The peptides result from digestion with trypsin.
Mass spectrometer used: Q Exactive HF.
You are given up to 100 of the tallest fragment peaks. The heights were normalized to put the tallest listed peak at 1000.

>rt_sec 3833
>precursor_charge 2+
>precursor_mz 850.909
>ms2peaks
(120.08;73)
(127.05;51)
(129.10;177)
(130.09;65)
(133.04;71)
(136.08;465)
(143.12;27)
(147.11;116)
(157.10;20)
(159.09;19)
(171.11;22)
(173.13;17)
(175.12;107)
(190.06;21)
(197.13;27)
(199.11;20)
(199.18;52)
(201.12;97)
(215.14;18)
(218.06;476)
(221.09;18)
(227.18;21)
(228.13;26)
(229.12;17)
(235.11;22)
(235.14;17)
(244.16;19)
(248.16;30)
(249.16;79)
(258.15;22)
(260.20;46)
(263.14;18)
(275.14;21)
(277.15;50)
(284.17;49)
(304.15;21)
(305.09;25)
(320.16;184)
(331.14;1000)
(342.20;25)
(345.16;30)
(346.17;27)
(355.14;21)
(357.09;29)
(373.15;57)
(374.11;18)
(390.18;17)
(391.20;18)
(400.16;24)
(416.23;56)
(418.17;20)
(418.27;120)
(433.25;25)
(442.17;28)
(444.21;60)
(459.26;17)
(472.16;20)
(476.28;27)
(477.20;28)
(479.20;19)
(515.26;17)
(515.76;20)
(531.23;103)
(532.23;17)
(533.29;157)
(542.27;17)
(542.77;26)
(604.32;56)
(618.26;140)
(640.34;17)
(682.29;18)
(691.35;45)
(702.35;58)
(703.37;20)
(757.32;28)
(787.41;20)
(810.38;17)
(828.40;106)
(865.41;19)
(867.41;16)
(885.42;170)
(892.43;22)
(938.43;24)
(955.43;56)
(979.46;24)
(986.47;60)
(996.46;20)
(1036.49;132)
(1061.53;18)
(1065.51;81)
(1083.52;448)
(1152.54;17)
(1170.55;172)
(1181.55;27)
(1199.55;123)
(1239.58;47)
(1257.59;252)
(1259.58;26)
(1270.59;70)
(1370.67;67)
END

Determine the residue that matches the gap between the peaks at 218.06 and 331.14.
For a gap of 113.08, the match is leucine or isoleucine (L/I), with residue mass 113.08.

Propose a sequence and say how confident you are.
C[Carbamidomethyl]GLLSSPTGPLSSC[Carbamidomethyl]HK
Certainty: 99%

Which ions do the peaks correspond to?
y1 = 147.11, y2 = 284.17, y4 = 531.23, y5 = 618.26, y7 = 828.40, y8 = 885.42, y9 = 986.47, y10 = 1083.52, y10(2+) = 542.27, y11 = 1170.55, y13 = 1370.67, b2 = 218.06, b3 = 331.14, y1-18 = 129.10, y1-17 = 130.09, y8-18 = 867.41, y10-18 = 1065.51, y11-18 = 1152.54, y12-18 = 1239.58, a1 = 133.04, a2 = 190.06, internal GL-28 = 143.12, internal GL = 171.11, internal LS-28 = 173.13, internal PT = 199.11, internal LL-28 = 199.18, internal LS = 201.12, internal LL = 227.18, internal SSC[Carbamidomethyl]H = 472.16, internal PLSSC[Carbamidomethyl]H = 682.29